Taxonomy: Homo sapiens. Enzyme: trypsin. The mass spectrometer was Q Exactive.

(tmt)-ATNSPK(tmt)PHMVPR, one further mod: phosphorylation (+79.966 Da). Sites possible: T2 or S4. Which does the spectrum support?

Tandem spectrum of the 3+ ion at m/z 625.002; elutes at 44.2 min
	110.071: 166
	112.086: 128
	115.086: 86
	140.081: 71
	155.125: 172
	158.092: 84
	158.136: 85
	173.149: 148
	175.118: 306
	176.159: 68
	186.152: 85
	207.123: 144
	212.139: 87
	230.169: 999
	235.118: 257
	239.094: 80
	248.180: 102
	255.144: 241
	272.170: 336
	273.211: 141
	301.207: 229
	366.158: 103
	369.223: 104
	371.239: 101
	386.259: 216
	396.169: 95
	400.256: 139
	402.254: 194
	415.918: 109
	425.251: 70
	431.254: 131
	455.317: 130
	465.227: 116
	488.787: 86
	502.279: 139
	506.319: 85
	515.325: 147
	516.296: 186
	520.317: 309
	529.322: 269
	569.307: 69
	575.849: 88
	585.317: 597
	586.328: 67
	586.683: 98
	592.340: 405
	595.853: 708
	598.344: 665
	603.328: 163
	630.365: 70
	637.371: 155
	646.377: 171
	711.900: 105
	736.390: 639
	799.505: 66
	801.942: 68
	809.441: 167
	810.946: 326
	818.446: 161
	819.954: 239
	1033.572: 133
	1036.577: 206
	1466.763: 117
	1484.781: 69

The modification is located at S4, i.e. (tmt)-ATNS(ph)PK(tmt)PHMVPR. b2 at 402.254 and b3 at 516.296 will fit S4 but will not fit T2.

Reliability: very high
Interpreted peaks:
  110.071 imm H
  112.086 imm R-NH3
  158.092 y1-NH3
  175.118 y1
  207.123 int PH-CO
  230.169 intact tag
  235.118 int PH
  255.144 y2-NH3
  272.170 y2
  273.211 a1
  301.207 b1
  366.158 int PHM
  371.239 y3
  402.254 b2
  455.317 int PK(tmt)
  465.227 int PHMV
  502.279 y4
  516.296 b3
  520.317 b6-H3PO4++
  569.307 b6++
  585.317 b4-H3PO4
  592.340 precursor-H3PO4+++
  595.853 y8++
  630.365 y9-H3PO4++
  637.371 b8-H3PO4++
  736.390 y6